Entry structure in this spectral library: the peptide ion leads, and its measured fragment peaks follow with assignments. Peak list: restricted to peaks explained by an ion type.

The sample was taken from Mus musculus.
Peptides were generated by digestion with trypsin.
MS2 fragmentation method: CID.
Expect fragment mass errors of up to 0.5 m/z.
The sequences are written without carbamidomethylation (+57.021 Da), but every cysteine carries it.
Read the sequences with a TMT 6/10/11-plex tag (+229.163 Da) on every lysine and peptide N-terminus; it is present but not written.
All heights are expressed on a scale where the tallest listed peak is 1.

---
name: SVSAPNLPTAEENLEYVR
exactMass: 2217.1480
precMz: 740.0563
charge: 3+
ions:
  274.11: 0.06  # y2
  437.13: 0.47  # y3
  438.19: 0.12  # y3 13C
  449.69: 0.23  # b7^2+
  503.14: 0.03  # b3
  566.11: 0.19  # y4
  567.12: 0.08  # y4 13C
  574.17: 0.28  # b4
  575.37: 0.44  # b10-H2O^2+
  584.36: 0.10  # b10^2+
  648.70: 0.09  # b11^2+
  660.95: 0.74  # y11^2+
  733.99: 0.23  # precursor-H2O^3+
  785.14: 0.16  # b6
  786.12: 0.10  # b6 13C
  793.20: 0.08  # y6
  822.87: 0.07  # y14^2+
  827.17: 0.61  # b14^2+
  891.64: 0.54  # b15^2+
  898.22: 0.58  # b7
  899.22: 0.30  # b7 13C
  922.14: 0.11  # y7
  923.14: 0.07  # y7 13C
  972.90: 0.29  # b16^2+
  1022.83: 1.00  # b17^2+
  1051.16: 0.13  # y8
  1052.13: 0.10  # y8 13C
  1122.25: 0.05  # y9
  1320.38: 0.11  # y11
P(correct): 99%